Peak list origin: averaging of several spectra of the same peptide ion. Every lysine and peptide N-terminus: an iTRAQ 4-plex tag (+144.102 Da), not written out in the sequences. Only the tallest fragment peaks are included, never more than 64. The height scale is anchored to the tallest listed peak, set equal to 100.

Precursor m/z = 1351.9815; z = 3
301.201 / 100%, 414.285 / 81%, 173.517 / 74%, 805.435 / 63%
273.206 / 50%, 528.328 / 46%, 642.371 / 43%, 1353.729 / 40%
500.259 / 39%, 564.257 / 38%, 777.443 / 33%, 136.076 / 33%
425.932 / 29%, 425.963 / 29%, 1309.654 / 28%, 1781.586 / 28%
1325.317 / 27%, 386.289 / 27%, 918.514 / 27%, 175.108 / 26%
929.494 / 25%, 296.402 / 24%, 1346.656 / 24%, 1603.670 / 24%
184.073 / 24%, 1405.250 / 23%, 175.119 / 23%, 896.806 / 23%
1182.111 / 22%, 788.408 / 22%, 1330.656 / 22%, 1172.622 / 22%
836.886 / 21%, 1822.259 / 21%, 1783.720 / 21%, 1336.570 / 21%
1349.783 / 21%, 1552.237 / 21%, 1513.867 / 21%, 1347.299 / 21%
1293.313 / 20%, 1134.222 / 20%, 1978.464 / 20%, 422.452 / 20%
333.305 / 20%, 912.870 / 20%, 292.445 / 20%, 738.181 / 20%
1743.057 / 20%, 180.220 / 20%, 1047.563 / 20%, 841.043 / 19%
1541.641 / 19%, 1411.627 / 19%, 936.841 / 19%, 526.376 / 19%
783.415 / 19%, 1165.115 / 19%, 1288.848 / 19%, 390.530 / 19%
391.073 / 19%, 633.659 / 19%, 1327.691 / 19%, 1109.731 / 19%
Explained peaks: y1 +R 175.119, y4 +QM[+15.9949]N 564.257, b2 +GV 301.201, b3 +I 414.285, b4 +N 528.328, b5 +N 642.371, b6 +Y 805.435, b7 +L 918.514, b8 +E 1047.563, y4-CH4SO 500.259, b6-NH3 788.408, a2 273.206, a3 386.289, a6 777.443, precursor-CH4SO³⁺ 1330.656, Imm-Y 136.076
First choice: GVINNYLESVELEIDEFQEAM[+15.9949]NEYKIDQM[+15.9949]NR
Assignment confidence: 0.90
Modified residues: oxidation on M21 and oxidation on M29; Bond coverage: 9 of 30; Residues whose order the peaks leave open: G1-V2, S9-D27, Q28-N30

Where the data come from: Species sampled: Plasmodium falciparum. Fragmentation was carried out by HCD.